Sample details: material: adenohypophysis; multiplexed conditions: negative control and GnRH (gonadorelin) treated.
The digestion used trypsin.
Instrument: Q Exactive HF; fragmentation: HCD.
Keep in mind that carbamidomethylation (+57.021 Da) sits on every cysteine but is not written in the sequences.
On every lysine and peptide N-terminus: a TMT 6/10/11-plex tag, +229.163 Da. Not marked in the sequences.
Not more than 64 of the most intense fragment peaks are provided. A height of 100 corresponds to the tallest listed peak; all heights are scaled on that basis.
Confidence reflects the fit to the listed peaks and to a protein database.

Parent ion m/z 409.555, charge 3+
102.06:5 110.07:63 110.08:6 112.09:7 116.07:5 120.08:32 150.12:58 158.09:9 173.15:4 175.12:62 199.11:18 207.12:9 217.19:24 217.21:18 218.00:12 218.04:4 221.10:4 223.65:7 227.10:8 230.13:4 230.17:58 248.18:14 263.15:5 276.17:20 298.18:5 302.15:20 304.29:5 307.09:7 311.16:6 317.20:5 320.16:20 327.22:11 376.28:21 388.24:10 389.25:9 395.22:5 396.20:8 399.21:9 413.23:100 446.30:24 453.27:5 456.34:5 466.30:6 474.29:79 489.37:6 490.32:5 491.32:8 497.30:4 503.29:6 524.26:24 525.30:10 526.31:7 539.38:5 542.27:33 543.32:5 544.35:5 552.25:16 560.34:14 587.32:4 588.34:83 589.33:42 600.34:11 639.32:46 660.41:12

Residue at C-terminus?
Arginine (R)

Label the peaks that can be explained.
102.06: imm(E) | 110.07: imm(H) | 112.09: imm(R-NH3) | 120.08: imm(F) | 158.09: y1-NH3 | 175.12: y1 | 199.11: internal-PE-CO | 207.12: y3²⁺ | 227.10: internal-PE | 230.17: whole tag | 276.17: y2 | 311.16: y5-H2O²⁺ | 320.16: y5²⁺ | 327.22: b1 | 395.22: y3-H2O | 396.20: y3-NH3 | 413.23: y3 | 446.30: a2 | 474.29: b2 | 524.26: y4-H2O | 542.27: y4 | 560.34: a3 | 588.34: b3 | 639.32: y5

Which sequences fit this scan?
PFNPEHTR (prob. 0.99)

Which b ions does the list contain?
b1, b2 and b3.

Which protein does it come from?
Alpha-1-antiproteinase (Serpina1, P17475), residues 215 to 222 (shared; other genes: 1).

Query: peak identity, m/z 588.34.
It is b3 at m/z 588.34: the first 3 residues (PFN), charge 1+.